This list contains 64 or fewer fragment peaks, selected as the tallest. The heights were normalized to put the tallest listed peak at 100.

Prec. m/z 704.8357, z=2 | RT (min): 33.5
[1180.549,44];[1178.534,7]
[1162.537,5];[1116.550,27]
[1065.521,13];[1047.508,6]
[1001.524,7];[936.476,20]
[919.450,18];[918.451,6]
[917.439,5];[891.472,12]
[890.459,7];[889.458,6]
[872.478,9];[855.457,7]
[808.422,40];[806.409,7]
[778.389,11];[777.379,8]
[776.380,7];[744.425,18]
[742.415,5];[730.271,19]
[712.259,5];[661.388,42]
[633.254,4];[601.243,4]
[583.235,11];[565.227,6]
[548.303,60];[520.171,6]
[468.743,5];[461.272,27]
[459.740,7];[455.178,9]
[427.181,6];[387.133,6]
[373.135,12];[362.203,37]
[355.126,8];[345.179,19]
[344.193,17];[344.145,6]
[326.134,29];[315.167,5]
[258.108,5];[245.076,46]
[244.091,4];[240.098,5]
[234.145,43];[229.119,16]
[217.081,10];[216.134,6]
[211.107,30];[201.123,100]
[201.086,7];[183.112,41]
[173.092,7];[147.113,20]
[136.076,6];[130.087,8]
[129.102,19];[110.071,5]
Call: EVDEQM[Oxidation]LSVQSK
P(correct): 99%
Chemical formula: C57H97N15O24S; Precursor error: +1.2 ppm; Bond coverage: 10 of 11; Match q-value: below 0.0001; Protein match: Tubulin beta-4A chain (TUBB4A, P04350); Organism: Homo sapiens; Measured neutral mass: 1407.657 Da; Order not fixed by the main ion series: E1-V2
Identified fragments: y1 147.113; y2 234.145; y3 362.203; y4 461.272; y5 548.303; y6 661.388; y7 808.422; y8 936.476; y8++ 468.743; y9 1065.521; y10 1180.549; b2 229.119; b3 344.145; b5 601.243; y1-H2O 129.102; y1-NH3 130.087; y2-H2O 216.134; y3-H2O 344.193; y3-NH3 345.179; y7-CH4SO 744.425; y8-CH4SO 872.478; y8-NH3 919.450; y8-H2O++ 459.740; y9-CH4SO 1001.524; y9-H2O 1047.508; y10-CH4SO 1116.550; y10-H2O 1162.537; b2-H2O 211.107; b3-H2O 326.134; b4-H2O 455.178; b5-H2O 583.235; b6-H2O 730.271; a2 201.123; int. DE-CO 217.081; int. EQ-H2O 240.098; int. DE 245.076; int. EQ 258.108; int. SVQ 315.167; int. DEQ-H2O 355.126; int. DEQ 373.135; int. DEQM[Oxidation] 520.171

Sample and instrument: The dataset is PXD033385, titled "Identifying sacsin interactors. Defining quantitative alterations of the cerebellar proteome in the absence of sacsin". Species in the dataset: Homo sapiens and Mus musculus. The sample: strain: C57BL/6; material: cerebellum; genotype: Sacs knockout; extract: whole tissue lysate (8 M urea); method: Orbitrap Exploris 480. enzyme=trypsin. Fragmentation method: HCD.